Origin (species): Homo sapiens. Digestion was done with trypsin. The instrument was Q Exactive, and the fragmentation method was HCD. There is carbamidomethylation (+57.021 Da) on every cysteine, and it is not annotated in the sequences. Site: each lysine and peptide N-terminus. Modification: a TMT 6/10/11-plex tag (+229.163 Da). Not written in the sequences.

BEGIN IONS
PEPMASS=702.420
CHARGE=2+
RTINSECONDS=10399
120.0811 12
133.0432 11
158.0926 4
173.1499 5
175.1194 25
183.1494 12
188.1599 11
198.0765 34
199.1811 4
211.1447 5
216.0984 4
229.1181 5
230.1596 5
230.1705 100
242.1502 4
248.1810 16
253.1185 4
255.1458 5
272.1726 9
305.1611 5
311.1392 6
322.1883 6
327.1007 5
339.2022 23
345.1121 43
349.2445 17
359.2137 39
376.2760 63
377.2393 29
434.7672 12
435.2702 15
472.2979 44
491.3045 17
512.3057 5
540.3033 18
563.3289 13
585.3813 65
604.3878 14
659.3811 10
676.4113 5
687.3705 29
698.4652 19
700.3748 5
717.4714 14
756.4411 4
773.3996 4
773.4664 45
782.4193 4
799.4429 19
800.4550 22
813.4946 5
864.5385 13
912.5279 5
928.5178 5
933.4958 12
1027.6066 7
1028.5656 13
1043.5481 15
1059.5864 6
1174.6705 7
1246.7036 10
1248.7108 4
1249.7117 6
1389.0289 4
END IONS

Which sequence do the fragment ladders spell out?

Converting the precursor at m/z 702.420 (2+) to neutral mass gives 1402.825 Da.

The y series is read from the C-terminus and starts from water plus a proton (19.018):
y1 376.2760: +357.2582 = K(+229.16)
y2 491.3045: +115.0285 = D
y3 604.3878: +113.0833 = L/I
y4 717.4714: +113.0836 = L/I
y5 864.5385: +147.0671 = F
y6 1027.6066: +163.0681 = Y
Subtract the last y ion from the whole peptide (MH+): 376.23 = F with the terminal +229.16

b series, N-terminal end first, starting from the mass of a proton (1.007):
b1 377.2393: +376.2320 = F with the terminal +229.16
b2 540.3033: +163.0640 = Y
b3 687.3705: +147.0672 = F
b4 800.4550: +113.0845 = L/I
b6 1028.5656: +228.1106 = a gap that could be D + L/I, or E + V, or M + P
The whole peptide (MH+ - H2O) lies 357.26 above the last b ion, matching K(+229.16)

Peptide matched to the spectrum: FYFLLDK, computed mass 1402.827 Da. Telling L from I takes more than these masses.

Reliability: 0.99
Identified fragments:
376.2760: y1
491.3045: y2
604.3878: y3
717.4714: y4
864.5385: y5
1027.6066: y6
377.2393: b1
540.3033: b2
687.3705: b3
800.4550: b4
1028.5656: b6
349.2445: a1
512.3057: a2
659.3811: a3
120.0811: immonium F
230.1705: cleaved tag